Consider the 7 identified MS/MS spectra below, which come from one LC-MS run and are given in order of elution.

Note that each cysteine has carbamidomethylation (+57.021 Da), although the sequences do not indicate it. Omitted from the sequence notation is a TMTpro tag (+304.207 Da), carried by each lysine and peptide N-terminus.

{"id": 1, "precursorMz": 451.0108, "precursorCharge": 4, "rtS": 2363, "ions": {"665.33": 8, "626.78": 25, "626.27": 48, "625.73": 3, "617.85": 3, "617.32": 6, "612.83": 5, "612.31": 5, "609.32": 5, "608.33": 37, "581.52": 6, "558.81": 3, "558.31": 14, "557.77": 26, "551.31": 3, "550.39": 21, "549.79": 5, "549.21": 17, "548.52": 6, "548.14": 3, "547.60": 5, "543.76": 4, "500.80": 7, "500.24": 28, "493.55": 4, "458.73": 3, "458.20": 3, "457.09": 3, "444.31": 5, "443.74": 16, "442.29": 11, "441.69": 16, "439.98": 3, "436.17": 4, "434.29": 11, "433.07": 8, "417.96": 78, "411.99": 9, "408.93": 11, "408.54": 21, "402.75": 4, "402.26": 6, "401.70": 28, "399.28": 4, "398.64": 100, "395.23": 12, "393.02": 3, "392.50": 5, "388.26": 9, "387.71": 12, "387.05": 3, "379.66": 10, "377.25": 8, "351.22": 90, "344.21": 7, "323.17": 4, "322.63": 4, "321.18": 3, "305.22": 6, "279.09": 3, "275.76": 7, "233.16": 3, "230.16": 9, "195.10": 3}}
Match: STDGHIAQHVK (99%)
Cleavages seen: 7 of 10
Observed mass: 1800.014 Da
Peak annotations: 398.64 y8 3+, 417.96 b9 3+, 626.27 b9 2+, 608.33 b3, 401.70 b5 2+, 500.24 y6 2+, 557.77 b8 2+, 408.54 y4 2+, 550.39 y2, 443.74 y5 2+, 434.29 y1-NH3, 665.33 b4, 609.32 b3 iso1, 551.31 y2 iso1

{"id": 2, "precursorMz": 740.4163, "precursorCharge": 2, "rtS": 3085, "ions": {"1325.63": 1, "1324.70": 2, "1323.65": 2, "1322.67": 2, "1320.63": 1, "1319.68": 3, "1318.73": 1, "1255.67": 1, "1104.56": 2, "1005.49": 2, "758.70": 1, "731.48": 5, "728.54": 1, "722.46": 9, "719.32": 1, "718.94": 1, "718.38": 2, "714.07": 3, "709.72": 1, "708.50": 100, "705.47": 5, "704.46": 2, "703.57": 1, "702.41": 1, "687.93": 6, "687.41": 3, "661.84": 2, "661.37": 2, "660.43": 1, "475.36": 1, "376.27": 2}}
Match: AVGM[Oxidation]VGTAQGLR (90%)
Cleavages seen: 1 of 11
Observed mass: 1478.818 Da
Peak annotations: 731.48 p-H2O 2+, 1104.56 y11, 376.27 b1

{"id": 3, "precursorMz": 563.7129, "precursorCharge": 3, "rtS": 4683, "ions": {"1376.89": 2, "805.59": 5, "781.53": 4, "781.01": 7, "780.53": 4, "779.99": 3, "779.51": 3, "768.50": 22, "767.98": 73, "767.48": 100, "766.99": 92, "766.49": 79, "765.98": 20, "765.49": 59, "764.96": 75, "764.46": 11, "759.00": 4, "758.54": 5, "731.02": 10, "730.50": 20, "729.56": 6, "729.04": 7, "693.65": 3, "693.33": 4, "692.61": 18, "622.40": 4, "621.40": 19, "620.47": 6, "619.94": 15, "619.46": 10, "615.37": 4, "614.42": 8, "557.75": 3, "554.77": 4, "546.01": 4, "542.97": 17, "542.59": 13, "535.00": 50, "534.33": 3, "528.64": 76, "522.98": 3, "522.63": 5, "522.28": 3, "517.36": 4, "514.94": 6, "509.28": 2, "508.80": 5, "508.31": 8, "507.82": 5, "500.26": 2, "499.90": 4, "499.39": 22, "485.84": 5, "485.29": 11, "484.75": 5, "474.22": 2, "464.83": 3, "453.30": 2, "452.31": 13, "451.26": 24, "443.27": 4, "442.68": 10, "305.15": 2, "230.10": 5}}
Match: FKLAGLK (90%)
Cleavages seen: 5 of 6
Observed mass: 1688.117 Da
Peak annotations: 535.00 b4 2+, 451.26 y1, 499.39 b3 2+, 621.40 y3, 692.61 y4, 442.68 b2 2+, 619.46 y6 2+, 805.59 y5, 622.40 y3 iso1

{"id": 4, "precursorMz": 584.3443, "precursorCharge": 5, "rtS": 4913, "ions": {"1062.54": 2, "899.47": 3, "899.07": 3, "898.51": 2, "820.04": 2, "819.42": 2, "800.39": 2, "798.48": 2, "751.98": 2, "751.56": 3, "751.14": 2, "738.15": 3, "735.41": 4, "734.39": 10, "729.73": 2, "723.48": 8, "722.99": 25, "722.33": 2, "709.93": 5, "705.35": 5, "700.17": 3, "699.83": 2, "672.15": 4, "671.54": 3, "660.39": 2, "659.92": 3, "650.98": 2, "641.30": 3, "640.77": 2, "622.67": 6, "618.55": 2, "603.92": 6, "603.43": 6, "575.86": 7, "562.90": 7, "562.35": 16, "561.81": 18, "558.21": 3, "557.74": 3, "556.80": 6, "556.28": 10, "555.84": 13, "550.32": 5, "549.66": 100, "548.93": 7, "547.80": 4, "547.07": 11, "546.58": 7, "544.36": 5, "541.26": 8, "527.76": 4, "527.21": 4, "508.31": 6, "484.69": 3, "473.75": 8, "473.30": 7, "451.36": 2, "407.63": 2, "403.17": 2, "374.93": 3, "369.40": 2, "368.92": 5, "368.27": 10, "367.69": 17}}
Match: ANVTKPVVGYVAGFTAPEGK (99%)
Cleavages seen: 4 of 19
Observed mass: 2916.685 Da
Peak annotations: 561.81 b5 2+, 367.69 y4 2+, 555.84 y8 2+, 734.39 y4, 473.30 b2-NH3, 508.31 y2, 735.41 y4 iso1, 898.51 y15 2+

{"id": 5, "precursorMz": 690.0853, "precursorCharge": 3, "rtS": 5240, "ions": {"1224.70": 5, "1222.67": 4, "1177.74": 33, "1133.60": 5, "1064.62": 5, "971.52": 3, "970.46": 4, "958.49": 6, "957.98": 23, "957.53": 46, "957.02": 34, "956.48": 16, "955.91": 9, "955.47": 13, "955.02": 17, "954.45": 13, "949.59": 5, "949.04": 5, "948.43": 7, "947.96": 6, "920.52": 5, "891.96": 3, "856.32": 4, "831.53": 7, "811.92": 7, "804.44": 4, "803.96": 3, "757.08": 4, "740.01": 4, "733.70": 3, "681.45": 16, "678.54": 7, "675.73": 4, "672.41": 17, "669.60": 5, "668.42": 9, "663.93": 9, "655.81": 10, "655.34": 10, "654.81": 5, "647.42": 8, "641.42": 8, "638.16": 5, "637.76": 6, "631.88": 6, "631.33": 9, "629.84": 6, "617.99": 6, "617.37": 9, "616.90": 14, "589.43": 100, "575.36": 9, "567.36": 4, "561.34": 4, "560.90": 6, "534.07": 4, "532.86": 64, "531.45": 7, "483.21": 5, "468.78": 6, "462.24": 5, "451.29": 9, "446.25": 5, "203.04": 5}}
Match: KAQALLMLESVTR (90%)
Cleavages seen: 6 of 12
Observed mass: 2067.234 Da
Peak annotations: 631.33 y11 2+, 617.37 b6 2+, 531.45 y9 2+, 948.43 y8, 560.90 b5 2+, 468.78 b3 2+, 462.24 y4, 803.96 b9 2+

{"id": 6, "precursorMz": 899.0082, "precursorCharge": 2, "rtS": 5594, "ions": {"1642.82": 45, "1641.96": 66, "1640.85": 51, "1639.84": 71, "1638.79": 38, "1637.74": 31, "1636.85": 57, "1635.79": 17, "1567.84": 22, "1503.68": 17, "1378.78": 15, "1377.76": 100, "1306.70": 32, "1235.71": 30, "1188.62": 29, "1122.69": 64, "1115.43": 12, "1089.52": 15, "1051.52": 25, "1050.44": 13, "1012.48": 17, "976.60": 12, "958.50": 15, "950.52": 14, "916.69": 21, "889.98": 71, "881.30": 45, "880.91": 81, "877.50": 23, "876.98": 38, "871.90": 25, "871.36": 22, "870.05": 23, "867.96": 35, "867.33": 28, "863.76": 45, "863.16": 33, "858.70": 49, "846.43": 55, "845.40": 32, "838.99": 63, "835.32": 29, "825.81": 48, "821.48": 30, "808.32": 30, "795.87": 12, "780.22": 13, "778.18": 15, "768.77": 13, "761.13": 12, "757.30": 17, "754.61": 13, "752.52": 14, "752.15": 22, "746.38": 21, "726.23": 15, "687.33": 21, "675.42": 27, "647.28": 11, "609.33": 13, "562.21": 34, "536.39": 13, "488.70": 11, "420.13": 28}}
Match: DAALATELVYGTLR (99%)
Cleavages seen: 9 of 13
Observed mass: 1796.002 Da
Peak annotations: 1377.76 y13, 889.98 p-H2O 2+, 1122.69 y10, 562.21 b3, 1306.70 y12, 821.48 y7, 1235.71 y11, 1188.62 b9, 420.13 b1, 675.42 b4, 1051.52 y9, 746.38 b5, 1089.52 b8, 1378.78 y13 iso1, 958.50 b7-H2O, 950.52 y8, 609.33 y5, 976.60 b7

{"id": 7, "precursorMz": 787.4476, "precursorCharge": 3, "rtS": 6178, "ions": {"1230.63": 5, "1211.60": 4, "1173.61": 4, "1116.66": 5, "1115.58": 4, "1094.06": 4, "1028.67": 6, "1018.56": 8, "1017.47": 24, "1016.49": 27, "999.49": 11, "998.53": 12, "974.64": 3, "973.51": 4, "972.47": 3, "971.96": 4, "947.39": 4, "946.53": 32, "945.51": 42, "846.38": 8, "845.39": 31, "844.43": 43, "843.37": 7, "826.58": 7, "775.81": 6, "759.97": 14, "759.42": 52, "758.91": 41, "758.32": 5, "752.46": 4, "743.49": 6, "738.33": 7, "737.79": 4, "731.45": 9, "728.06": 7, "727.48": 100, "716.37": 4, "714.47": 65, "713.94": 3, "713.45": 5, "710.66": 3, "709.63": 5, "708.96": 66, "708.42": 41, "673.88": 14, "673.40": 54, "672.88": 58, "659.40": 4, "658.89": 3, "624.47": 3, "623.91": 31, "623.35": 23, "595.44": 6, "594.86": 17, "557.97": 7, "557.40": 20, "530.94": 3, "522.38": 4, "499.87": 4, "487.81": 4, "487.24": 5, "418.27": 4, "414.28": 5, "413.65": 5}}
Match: LPVVLFSAGGVATPADAALMR (90%)
Cleavages seen: 9 of 20
Observed mass: 2359.321 Da
Peak annotations: 672.88 b11 2+, 759.42 b13 2+, 844.43 y8, 945.51 y9, 708.42 b12 2+, 946.53 y9 iso1, 1016.49 y10, 623.35 b10 2+, 594.86 b9 2+, 998.53 y10-H2O, 826.58 b5, 713.45 b4, 418.27 b1, 1115.58 y11, 973.51 b6

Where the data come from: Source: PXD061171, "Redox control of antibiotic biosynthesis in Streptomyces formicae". In terms of species, the sample is from Streptomyces formicae. Experimental condition: material: whole-cell biomass; medium: SFM agar; time: 5 days growth. Proteins were digested with trypsin. Fragmentation was carried out by CID, with Orbitrap Eclipse as the instrument. Expect fragment mass errors of up to 0.5 m/z.